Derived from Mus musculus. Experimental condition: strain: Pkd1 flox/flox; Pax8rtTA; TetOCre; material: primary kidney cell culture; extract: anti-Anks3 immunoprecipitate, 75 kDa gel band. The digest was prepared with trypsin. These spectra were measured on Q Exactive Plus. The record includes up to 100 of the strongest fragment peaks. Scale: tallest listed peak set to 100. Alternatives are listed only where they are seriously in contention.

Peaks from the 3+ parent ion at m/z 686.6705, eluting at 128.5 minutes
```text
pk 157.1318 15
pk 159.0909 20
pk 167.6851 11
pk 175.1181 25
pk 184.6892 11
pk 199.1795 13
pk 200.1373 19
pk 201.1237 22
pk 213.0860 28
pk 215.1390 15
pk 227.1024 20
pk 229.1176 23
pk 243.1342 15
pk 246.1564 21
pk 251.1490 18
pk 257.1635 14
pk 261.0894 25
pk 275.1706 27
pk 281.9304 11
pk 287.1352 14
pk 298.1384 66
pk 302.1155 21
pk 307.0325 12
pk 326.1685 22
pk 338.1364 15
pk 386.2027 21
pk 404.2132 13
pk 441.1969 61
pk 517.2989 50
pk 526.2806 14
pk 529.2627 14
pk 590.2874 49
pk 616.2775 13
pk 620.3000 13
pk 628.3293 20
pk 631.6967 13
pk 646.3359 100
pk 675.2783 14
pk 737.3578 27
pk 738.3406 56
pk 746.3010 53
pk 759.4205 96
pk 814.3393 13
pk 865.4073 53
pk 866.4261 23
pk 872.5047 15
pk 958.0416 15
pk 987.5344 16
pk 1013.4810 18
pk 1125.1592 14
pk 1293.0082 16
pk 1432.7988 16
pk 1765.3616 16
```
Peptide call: STMEPEAPDLDLIEIEQK 99%
Modified residues: none
Chemical formula: C88H144N20O34S
Calculated monoisotopic mass: 2056.9875 Da
Matched intensity: 43%
Cleavages seen: 8 of 17
Observed mass: 2056.990 Da
Order taken from the database: S1-A7, P8-L10, Q17-K18
Peaks accounted for:
ion	m/z
y5	646.3359
y6	759.4205
int(PEA)	298.1384
int(PDLD)	441.1969
b7	746.3010
y4	517.2989
y2	275.1706
int(PDL)	326.1685
y3-18	386.2027
b3-18	302.1155
y5-18	628.3293
y8	987.5344
y7	872.5047
y3	404.2132